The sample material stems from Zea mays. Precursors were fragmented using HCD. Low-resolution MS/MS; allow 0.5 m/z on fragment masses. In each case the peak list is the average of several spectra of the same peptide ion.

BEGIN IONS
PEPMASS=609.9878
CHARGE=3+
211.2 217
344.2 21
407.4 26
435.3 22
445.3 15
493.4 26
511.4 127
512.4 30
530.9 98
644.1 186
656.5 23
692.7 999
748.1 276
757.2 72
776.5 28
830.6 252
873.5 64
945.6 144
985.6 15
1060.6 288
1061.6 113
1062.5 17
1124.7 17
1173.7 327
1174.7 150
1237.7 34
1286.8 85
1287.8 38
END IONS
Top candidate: ESVEPLLDDYRPPGIK
P(correct): 99%
Modifications: none
Molecular formula: C82H130N20O27
Calculated monoisotopic mass: 1826.9414 Da
Explained intensity: 87%
Bonds covered: 8 of 15
Assignments:
| m/z | ion |
|---|---|
| 511.4 | y5 |
| 830.6 | y7 |
| 945.6 | y8 |
| 1060.6 | y9 |
| 530.9 | y9^2 |
| 1173.7 | y10 |
| 1286.8 | y11 |
| 644.1 | y11^2 |
| 692.7 | y12^2 |
| 757.2 | y13^2 |
| 445.3 | b4 |
| 493.4 | y5-H2O |
| 748.1 | y13-H2O^2 or b13-NH3^2 |
| 512.4 | y5 iso1 |
| 1061.6 | y9 iso1 |
| 1174.7 | y10 iso1 |
| 1287.8 | y11 iso1 |